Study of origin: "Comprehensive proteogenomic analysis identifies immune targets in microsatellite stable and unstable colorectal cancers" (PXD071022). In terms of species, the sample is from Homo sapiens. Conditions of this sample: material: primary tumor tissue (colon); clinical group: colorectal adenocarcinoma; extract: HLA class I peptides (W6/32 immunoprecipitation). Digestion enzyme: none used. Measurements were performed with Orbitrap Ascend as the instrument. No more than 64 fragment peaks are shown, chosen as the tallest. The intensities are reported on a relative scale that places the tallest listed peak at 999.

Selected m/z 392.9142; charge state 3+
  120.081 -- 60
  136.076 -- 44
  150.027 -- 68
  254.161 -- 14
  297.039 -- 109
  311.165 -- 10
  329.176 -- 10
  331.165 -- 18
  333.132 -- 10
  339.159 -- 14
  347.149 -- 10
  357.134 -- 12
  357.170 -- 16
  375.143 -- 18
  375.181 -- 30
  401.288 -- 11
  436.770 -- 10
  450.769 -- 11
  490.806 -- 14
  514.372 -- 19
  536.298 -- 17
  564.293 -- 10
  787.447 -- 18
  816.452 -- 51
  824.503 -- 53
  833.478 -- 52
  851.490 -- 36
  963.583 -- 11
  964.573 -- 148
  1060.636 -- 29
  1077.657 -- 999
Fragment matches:
120.08 → imm F
136.08 → imm Y
254.16 → int PR
401.29 → y3
490.81 → y7^2
514.37 → y4
564.29 → int PRFY
824.50 → y6
833.48 → int PRFYIR
963.58 → y7-NH3
1060.64 → y8-NH3
1077.66 → y8
Rank 1: VPRFYIRIL (confidence 0.99)
Error: +2.4 ppm
Explained intensity: 68%
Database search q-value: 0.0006
Precursor neutral mass: 1175.721 Da